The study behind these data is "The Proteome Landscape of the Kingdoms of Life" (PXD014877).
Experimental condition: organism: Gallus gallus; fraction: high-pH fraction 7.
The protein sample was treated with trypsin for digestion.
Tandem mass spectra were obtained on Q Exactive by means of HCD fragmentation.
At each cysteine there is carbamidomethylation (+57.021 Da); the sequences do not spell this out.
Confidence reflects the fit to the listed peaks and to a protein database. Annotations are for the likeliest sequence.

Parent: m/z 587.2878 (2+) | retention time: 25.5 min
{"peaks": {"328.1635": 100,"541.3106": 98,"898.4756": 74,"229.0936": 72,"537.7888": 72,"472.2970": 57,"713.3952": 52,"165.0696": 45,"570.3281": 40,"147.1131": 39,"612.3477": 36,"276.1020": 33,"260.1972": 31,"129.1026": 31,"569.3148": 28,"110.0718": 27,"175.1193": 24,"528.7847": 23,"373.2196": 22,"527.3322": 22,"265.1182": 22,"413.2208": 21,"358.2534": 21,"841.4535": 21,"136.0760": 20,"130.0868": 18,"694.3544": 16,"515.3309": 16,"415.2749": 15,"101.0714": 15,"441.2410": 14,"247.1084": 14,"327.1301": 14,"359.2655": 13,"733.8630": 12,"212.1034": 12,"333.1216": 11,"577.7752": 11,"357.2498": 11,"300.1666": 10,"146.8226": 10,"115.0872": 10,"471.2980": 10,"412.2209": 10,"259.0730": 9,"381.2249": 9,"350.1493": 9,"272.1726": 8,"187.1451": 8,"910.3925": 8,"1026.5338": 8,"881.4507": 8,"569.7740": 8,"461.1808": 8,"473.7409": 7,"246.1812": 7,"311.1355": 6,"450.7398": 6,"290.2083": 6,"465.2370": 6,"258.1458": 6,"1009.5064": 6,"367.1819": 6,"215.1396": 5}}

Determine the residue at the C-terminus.
Arginine [R].

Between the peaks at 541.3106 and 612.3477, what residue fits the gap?
For a gap of 71.0371, the match is alanine (A), with residue mass 71.0371.

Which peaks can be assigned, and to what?
ion	m/z
y1	175.1193
y3	373.2196
y5	541.3106
y6	612.3477
y7	713.3952
y8	841.4535
y9	898.4756
y10	1026.5338
b2	276.1020
b3	333.1216
b4	461.1808
y8-H2O++	412.2209
y9-NH3	881.4507
y10-NH3	1009.5064
b2-CH4SO	212.1034
b2-NH3	259.0730
imm(Q)	101.0714

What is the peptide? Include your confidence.
M[Oxidation]QGQTAPAPTR [almost certain, 99%]

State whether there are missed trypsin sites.
Zero.

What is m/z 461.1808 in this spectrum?
That's b4 at m/z 461.1808, in other words the first 4 residues (MQGQ), charge 1+.